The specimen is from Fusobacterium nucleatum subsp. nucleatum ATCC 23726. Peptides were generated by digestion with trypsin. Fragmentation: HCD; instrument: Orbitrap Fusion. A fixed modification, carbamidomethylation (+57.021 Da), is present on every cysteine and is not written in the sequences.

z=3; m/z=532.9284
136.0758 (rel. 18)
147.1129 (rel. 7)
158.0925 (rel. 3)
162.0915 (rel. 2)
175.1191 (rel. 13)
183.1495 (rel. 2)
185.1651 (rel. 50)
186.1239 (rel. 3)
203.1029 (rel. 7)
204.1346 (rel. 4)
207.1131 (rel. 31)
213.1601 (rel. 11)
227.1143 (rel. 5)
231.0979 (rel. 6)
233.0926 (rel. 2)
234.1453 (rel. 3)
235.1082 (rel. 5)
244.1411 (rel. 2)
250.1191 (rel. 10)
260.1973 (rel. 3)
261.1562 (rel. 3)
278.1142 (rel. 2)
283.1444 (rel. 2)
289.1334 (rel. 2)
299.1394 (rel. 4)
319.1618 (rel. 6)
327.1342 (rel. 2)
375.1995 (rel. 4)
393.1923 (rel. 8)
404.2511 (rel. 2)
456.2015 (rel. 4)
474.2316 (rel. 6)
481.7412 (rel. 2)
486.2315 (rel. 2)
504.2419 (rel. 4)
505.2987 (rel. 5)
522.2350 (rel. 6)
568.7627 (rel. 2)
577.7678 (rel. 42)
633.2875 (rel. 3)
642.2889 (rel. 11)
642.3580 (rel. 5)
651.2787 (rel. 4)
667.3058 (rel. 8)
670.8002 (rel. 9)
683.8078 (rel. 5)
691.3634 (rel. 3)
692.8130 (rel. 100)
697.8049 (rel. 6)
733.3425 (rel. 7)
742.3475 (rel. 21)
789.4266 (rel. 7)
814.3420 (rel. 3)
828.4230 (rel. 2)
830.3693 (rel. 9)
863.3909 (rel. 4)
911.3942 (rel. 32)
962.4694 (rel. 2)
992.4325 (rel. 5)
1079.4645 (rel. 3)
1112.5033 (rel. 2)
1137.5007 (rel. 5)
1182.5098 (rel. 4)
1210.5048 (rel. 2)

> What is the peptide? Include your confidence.
1. LVTESRPYEESMR [almost certain, 99%]

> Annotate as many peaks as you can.
692.8130 y11^2, 185.1651 a2, 577.7678 y9^2, 911.3942 y7, 742.3475 y12^2, 136.0758 imm Y, 175.1191 y1, 213.1601 b2, 642.2889 y10^2, 393.1923 y3, 733.3425 y12-H2O^2, 203.1029 TE-CO internal, 522.2350 y4, 231.0979 TE internal, 474.2316 TESR internal, 683.8078 y11-H2O^2, 1137.5007 y9-NH3, 651.2787 y5, 456.2015 y7^2, 814.3420 y6, 158.0925 y1-NH3, 633.2875 y10-H2O^2, 289.1334 y2-NH3, 244.1411 SR internal, 568.7627 y9-H2O^2

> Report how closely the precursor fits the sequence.
m/z (calc) = 532.9277; error = +1.3 ppm.

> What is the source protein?
ATP synthase gamma chain (atpG, Q8RGE1), residues 38 to 50.

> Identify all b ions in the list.
b2.

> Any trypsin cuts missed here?
Zero.